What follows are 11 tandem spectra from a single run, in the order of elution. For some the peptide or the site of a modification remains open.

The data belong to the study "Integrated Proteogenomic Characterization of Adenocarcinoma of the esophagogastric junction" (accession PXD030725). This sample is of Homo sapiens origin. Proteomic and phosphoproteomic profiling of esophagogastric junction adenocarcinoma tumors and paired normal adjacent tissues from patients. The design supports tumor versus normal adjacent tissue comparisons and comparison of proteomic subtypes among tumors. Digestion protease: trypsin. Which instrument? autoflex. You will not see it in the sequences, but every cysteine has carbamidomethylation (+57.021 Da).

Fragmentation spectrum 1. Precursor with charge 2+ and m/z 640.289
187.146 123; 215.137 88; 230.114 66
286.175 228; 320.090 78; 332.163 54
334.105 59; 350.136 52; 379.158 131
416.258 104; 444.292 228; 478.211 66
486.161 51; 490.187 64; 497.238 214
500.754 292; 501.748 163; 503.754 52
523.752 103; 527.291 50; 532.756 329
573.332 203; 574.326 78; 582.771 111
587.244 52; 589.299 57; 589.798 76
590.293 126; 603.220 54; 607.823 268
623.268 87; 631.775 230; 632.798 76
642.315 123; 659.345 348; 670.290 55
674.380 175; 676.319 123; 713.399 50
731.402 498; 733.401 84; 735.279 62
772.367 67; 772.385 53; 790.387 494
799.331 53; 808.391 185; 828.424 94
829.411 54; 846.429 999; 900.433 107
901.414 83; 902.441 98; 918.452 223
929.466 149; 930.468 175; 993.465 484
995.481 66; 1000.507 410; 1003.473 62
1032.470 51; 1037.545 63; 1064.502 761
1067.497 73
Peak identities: 416.26 (y3 +LQR) | 659.35 (y5 +NE) | 790.39 (y6 +M) | 918.45 (y7 +Q) | 582.77 (y9^2+ +YT[Dehydrated]) | 490.19 (b4) | 735.28 (b6 +MN) | 527.29 (y4-18) | 642.32 (y5-17) | 772.39 (y6-18) | 900.43 (y7-18) | 901.41 (y7-17) | 603.22 (b5-18) | 631.78 (parent-17^2+)
Suggested sequence: DYT[Dehydrated]QMNELQR (prob. 0.60); D[Dehydrated]YTQMNELQR (prob. 0.25)
These differ only in where the modification sits.
From protein: Glutathione peroxidase 1 (GPX1, P07203)
Species: Homo sapiens

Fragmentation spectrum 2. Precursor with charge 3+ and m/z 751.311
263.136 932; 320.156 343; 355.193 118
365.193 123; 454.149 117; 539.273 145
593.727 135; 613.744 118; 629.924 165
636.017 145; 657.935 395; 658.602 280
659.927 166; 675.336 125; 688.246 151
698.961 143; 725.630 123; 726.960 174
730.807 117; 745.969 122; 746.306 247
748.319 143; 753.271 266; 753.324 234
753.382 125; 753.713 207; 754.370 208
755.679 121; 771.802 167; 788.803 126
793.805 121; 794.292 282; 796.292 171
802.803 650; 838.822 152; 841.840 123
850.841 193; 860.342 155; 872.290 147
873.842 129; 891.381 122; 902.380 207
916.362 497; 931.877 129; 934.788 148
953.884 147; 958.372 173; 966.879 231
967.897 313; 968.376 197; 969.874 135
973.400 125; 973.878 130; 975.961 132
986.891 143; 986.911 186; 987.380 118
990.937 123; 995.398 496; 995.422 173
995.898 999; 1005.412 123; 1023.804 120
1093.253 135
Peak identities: 263.14 (y2 +PF) | 320.16 (y3 +G) | 365.19 (b3 +VQH) | 593.73 (b10^2+) | 802.80 (b14^2+) | 916.36 (b16^2+ +IN) | 966.88 (b17^2+ +T) | 995.40 (b18^2+ +G) | 793.81 (b14-18^2+) | 794.29 (b14-17^2+) | 850.84 (b15-17^2+) | 958.37 (b17-17^2+) | 986.89 (b18-17^2+) | 995.90 (b18^2+ 13C)
Suggested sequence: VQHCHYCGGSGMETINTGPF (prob. 0.85)
Explained intensity: 40%
From protein: DnaJ homolog subfamily A member 3, mitochondrial (DNAJA3, Q96EY1)
Species: Homo sapiens
Specificity: one end was not made by the enzyme
Stretches of unproven order: V1-H3, C4-S10, G11-T14, I15-N16, P19-F20

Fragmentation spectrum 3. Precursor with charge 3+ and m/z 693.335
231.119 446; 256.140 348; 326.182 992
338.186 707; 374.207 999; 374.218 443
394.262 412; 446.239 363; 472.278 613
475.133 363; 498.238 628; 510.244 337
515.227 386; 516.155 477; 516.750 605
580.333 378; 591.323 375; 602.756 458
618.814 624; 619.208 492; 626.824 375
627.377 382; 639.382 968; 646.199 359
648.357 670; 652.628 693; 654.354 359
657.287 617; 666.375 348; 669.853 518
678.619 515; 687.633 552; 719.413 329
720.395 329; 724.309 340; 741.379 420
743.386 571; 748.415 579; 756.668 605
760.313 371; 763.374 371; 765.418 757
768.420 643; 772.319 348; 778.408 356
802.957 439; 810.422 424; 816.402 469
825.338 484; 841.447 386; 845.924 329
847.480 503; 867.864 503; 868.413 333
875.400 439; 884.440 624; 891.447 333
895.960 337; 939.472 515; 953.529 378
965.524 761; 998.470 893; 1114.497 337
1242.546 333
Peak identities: 326.18 (y3 +GHL) | 639.38 (y6 +SLL) | 768.42 (y7 +E) | 998.47 (y9 +DD) | 1242.55 (y11 +ED) | 657.29 (y12^2+ +A) | 338.19 (b3 +HIS) | 765.42 (b7) | 965.52 (b9 +AE) | 648.36 (b6-18) | 374.21 (b7-18^2+) | 868.41 (b16-17^2+) | 475.13 (internal EDDD)
Suggested sequence: HISQISVAEDDDESLLGHL (prob. 0.60)

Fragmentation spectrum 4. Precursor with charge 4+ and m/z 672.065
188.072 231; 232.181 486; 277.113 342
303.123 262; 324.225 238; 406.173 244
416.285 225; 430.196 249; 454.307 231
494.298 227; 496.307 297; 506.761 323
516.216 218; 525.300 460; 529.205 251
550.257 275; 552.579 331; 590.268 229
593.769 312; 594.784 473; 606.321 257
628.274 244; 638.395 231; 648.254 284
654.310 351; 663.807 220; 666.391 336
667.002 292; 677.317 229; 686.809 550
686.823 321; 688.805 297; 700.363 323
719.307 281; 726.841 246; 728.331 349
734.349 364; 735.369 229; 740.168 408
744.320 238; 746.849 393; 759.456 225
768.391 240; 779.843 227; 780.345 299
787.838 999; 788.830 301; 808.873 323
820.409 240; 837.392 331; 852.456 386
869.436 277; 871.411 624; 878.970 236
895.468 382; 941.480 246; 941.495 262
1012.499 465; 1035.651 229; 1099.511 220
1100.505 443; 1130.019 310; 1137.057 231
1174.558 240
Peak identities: 734.35 (y7) | 871.41 (y8 +H) | 1099.51 (y10 +PM) | 550.26 (y10^2+) | 593.77 (y11^2+ +S) | 686.81 (y12^2+ +W) | 744.32 (y13^2+ +D) | 787.84 (y14^2+ +S) | 837.39 (y15^2+ +V) | 525.30 (b5) | 638.40 (b6 +L) | 941.48 (b9 +MGD) | 1012.50 (b10 +A)
Suggested sequence: LLSNPLMGDAVSDWSPMHEAAIHGH (prob. 0.90)
Explained intensity: 26%
From protein: Ankyrin repeat and SOCS box protein 9 (ASB9, Q96DX5)
Species: Homo sapiens
Specificity: one end was not made by the enzyme
Stretches of unproven order: L1-P5, M7-D9, P16-M17, E19-H25

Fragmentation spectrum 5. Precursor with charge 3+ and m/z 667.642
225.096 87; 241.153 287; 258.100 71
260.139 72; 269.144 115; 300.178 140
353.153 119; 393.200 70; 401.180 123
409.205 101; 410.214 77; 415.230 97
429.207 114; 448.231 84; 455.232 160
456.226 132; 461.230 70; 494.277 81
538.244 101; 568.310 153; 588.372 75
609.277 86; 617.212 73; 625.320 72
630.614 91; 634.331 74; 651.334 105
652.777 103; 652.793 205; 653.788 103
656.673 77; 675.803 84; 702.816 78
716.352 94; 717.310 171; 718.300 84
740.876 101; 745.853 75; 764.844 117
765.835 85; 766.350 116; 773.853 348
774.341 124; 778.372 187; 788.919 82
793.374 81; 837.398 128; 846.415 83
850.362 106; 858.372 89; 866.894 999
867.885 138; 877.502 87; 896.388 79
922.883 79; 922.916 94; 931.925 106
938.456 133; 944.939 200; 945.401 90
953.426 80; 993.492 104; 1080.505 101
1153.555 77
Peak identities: 409.21 (y3 +DFK) | 538.24 (y4 +E) | 651.33 (y5 +I) | 766.35 (y6 +D) | 837.40 (y7 +A) | 1080.51 (y9 +QD) | 609.28 (y10^2+ +H) | 652.79 (y11^2+ +S) | 717.31 (y12^2+ +E) | 773.85 (y13^2+ +L) | 866.89 (y14^2+ +W) | 455.23 (b3 +[Delta:H(2)C(2)]-IEW) | 568.31 (b4 +L) | 461.23 (b7^2+ +ESH) | 675.80 (b11^2+) | 764.84 (y13-18^2+) | 858.37 (y14-17^2+) | 922.92 (y15-17^2+) | 241.15 (a2) | 225.10 (internal SH)
Suggested sequence: [Delta:H(2)C(2)]-IEWLESHQDADIEDFK (prob. 0.80)

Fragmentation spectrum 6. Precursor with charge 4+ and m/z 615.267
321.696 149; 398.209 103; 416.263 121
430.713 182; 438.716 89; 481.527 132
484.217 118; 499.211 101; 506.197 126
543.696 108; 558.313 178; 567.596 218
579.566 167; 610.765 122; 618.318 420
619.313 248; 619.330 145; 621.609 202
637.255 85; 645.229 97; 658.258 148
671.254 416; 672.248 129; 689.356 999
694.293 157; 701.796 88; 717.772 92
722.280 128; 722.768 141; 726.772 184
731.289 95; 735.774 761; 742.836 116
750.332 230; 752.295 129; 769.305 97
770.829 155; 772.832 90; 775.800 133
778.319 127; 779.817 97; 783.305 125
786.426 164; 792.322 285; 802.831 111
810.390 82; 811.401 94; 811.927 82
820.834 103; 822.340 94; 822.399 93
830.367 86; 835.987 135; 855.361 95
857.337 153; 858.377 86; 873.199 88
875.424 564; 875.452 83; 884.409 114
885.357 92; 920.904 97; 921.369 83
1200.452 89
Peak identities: 416.26 (y3 +QIR) | 618.32 (y5 +SD) | 689.36 (y6 +A) | 875.42 (y7 +W) | 858.38 (y14^2+) | 830.37 (b7) | 671.25 (b11^2+) | 735.77 (b12^2+ +E) | 792.32 (b13^2+ +I) | 885.36 (b14^2+ +W) | 726.77 (b12-18^2+) | 783.31 (b13-18^2+) | 610.77 (parent-18^4+)
Suggested sequence: ELHSEFSEVMNEIWASDQIR plus a calcium ion in place of two protons (+37.947 Da), site not determined (prob. 0.40)

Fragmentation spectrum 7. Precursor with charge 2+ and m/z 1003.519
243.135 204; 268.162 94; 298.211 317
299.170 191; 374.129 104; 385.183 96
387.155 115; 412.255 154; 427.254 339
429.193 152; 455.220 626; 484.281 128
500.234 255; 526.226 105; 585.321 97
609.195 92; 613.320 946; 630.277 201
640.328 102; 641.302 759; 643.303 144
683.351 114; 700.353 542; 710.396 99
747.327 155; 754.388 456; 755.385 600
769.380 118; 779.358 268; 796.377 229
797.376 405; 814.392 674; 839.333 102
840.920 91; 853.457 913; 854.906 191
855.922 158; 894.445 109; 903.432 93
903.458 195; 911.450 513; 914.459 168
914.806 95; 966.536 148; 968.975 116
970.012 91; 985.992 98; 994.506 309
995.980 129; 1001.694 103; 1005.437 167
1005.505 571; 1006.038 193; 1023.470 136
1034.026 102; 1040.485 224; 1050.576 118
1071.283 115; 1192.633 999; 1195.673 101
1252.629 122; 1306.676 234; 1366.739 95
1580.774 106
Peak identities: 455.22 (y4) | 641.30 (y5 +W) | 754.39 (y6 +I) | 853.46 (y7 +V) | 966.54 (y8 +I) | 1192.63 (y10 +PE) | 1306.68 (y11 +N) | 854.91 (y15^2+) | 298.21 (b3 +ALL) | 427.25 (b4 +E) | 484.28 (b5 +G) | 613.32 (b6 +E) | 700.35 (b7 +S) | 814.39 (b8 +N) | 911.45 (b9 +P) | 1040.49 (b10 +E) | 1252.63 (b12 +IV) | 796.38 (b8-18) | 797.38 (b8-17) | 1023.47 (b10-17) | 585.32 (a6) | 994.51 (parent-18^2+) | 243.14 (internal LE) | 429.19 (internal LEGE)
Suggested sequence: ALLEGESNPEIVIWAEHV (prob. 0.99)
Explained intensity: 61%
From protein: Synemin (SYNM, O15061)
Species: Homo sapiens
Specificity: one end was not made by the enzyme
Stretches of unproven order: A1-L3, A15-V18

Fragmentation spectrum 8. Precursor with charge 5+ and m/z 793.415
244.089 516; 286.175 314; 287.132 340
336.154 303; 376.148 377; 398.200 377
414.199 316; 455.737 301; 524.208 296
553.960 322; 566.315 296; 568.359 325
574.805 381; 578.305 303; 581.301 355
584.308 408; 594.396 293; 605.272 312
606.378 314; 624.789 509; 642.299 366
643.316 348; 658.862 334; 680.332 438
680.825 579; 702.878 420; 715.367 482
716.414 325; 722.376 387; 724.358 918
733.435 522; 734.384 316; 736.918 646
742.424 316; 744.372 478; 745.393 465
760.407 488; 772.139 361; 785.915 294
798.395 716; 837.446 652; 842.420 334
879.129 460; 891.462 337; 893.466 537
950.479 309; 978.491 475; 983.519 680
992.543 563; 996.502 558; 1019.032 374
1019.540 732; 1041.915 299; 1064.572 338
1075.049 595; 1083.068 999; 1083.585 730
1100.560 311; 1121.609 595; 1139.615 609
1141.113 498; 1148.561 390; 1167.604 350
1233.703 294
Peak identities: 760.41 (y6) | 624.79 (y11^2+) | 891.46 (y16^2+) | 983.52 (y18^2+ +LA) | 1019.03 (y19^2+ +A) | 1083.07 (y20^2+ +Q) | 722.38 (y20^3+) | 1139.62 (y21^2+ +L) | 996.50 (b10) | 1141.11 (b23^2+) | 734.38 (b7-17) | 978.49 (b10-18) | 574.81 (b12-18^2+) | 287.13 (internal SAQ) | 1019.54 (y19^2+ 13C)
Suggested sequence: LSAQLTHASSLGYN[Deamidated]GAILQALAVHLALQGESSSEHFLK (prob. 0.35); LSAQ[Deamidated]LTHASSLGYNGAILQALAVHLALQGESSSEHFLK (prob. 0.15); LSAQLTHASSLGYNGAILQALAVHLALQGESSSEHFLK as its M+1 isotope (prob. 0.05)

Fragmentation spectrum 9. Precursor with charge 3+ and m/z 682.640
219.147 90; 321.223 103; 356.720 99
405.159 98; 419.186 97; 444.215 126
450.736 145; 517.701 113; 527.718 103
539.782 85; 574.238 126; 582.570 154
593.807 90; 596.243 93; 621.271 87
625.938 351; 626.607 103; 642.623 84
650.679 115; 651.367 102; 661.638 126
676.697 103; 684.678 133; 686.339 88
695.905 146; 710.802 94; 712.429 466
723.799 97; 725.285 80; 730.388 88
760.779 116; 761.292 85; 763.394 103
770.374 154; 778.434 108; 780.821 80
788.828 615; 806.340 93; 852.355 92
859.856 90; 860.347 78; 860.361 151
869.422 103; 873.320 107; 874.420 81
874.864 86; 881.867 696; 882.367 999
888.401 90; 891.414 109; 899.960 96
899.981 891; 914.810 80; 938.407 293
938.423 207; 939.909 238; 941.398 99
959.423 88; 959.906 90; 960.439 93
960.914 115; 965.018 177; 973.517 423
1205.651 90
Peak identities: 763.39 (y6) | 788.83 (y13^2+) | 881.87 (y14^2+ +W) | 938.41 (y15^2+ +I) | 625.94 (y15^3+) | 874.42 (y7-18) | 882.37 (y14^2+ 13C)
Suggested sequence: GIIWGEDTLMEYLENPK, carrying a calcium ion in place of two protons (+37.947 Da) at an undetermined site (prob. 0.40)

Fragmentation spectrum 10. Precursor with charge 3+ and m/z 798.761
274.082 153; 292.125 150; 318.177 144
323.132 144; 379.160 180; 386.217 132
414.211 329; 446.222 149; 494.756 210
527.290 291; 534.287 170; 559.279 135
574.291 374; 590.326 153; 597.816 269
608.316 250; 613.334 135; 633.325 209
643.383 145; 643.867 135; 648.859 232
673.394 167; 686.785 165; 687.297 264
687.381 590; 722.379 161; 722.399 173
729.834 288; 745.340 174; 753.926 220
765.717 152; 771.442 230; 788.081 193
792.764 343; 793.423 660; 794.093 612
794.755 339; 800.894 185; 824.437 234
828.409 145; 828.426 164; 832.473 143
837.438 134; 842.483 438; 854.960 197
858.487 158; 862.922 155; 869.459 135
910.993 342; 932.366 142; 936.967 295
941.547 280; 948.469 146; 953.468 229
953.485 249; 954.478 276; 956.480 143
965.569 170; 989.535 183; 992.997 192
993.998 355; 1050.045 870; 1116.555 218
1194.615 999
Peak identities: no ion series assigned
Suggested sequence: no reliable match

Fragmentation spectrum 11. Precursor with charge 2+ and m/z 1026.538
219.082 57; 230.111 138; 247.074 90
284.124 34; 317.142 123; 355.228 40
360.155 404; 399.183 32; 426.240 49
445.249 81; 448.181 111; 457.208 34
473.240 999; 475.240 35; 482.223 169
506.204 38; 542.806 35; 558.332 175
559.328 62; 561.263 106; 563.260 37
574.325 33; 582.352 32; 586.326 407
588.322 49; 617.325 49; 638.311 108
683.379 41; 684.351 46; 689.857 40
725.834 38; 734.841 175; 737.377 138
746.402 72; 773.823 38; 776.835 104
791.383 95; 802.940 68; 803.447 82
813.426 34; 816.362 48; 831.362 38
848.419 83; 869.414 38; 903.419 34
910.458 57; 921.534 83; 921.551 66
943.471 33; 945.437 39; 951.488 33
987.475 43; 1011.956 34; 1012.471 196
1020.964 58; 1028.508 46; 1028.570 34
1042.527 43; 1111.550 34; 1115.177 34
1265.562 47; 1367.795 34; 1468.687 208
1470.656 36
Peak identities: 230.11 (y2 +PN) | 317.14 (y3 +S) | 448.18 (y4 +M) | 561.26 (y5 +L) | 355.23 (b3 +LQL) | 582.35 (b5 +LN) | 921.53 (b8 +PEI)
Suggested sequence: LQLLNPEIEAEQILMSPN (prob. 0.90)
Explained intensity: 11%
From protein: Nuclear pore membrane glycoprotein 210 (NUP210, Q8TEM1)
Species: Homo sapiens
Specificity: one end was not made by the enzyme
Stretches of unproven order: L1-L3, L4-N5, P6-I8, E9-I13, P17-N18